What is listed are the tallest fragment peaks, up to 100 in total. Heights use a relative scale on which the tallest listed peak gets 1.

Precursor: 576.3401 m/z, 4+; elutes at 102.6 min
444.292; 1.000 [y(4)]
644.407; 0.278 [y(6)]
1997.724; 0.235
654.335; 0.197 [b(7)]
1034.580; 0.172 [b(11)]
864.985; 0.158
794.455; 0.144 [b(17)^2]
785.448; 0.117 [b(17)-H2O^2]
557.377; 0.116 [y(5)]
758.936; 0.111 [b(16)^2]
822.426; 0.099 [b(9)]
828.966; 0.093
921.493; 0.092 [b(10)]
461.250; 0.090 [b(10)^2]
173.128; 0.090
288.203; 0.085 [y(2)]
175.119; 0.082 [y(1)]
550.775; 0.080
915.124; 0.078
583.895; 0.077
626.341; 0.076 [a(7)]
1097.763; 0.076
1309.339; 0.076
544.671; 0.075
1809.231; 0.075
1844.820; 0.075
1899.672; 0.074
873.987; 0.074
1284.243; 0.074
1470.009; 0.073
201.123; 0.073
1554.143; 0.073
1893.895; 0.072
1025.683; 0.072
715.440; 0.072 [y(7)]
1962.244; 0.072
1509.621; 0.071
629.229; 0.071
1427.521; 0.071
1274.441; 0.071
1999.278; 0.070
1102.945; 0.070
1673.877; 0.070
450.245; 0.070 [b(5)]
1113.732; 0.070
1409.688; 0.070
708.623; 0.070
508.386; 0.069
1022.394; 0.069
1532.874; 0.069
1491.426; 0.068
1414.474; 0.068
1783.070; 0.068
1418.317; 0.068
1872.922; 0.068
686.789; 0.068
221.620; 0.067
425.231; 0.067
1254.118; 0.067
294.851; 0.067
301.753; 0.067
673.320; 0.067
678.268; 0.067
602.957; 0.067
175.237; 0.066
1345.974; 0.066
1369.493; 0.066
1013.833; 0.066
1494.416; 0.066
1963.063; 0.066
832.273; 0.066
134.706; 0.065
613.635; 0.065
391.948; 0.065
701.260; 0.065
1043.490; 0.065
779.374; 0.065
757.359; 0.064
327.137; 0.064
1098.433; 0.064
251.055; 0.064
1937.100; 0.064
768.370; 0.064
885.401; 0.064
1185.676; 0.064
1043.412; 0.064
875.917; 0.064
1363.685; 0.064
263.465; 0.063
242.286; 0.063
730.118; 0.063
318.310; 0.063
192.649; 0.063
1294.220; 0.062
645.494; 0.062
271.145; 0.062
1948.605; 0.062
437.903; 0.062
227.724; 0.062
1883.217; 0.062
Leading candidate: AAAHVGFPAVIKPISGAASLGVIR
Confidence in the match: 99%
Calculated monoisotopic mass: 2301.3321 Da
Precursor error: -0.4 ppm
Matched intensity: 32%
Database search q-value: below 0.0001
Protein match: ATP-grasp domain-containing protein (CHLRE_13g582800v5, A0A2K3D0I5)
Location: 330-353
Measured neutral mass: 2301.331 Da
Order not shown by the fragments: A1-V5, G6-F7, P8-A9, K12-G16, G21-V22

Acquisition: Source organism: Chlamydomonas reinhardtii. Conditions of this sample: material: soluble secretome of mating gametes; extract: SDS-PAGE gel slice, tryptic digest. The protease used was trypsin. These spectra were measured on Orbitrap Fusion.